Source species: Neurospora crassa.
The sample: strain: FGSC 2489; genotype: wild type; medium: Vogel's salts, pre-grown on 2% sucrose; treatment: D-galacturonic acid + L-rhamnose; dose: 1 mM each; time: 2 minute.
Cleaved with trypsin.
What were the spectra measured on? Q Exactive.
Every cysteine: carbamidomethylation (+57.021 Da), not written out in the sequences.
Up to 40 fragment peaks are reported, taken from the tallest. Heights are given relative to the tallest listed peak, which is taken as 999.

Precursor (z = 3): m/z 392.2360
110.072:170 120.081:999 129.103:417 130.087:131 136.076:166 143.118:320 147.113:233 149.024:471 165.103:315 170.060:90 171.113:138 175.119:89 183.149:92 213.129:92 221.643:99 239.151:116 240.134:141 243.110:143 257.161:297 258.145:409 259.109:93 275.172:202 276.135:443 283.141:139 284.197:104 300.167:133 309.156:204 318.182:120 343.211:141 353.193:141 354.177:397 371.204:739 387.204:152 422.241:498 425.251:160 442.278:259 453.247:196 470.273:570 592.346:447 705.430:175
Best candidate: KGNAVLGIFQK [very strong, 99%]
Modified residues: none
Elemental formula: C54H91N15O14
Error: -0.7 ppm
Backbone bonds with an ion: 7 of 10
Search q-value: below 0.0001
Observed mass: 1173.686 Da
Order not shown by the fragments: K1-N3, G7-I8
Ion assignments: 120.081 = immonium F; 129.103 = y1-H2O; 130.087 = y1-NH3; 143.118 = internal AV-CO; 147.113 = y1; 171.113 = internal AV; 243.110 = internal GNA; 257.161 = y2-H2O; 258.145 = y2-NH3; 275.172 = y2; 276.135 = internal FQ; 283.141 = b3-NH3; 284.197 = internal AVL; 300.167 = b3; 318.182 = internal GIF; 343.211 = a4; 353.193 = b4-H2O; 354.177 = b4-NH3; 371.204 = b4; 422.241 = y3; 442.278 = a5; 453.247 = b5-NH3; 470.273 = b5; 592.346 = y5; 705.430 = y6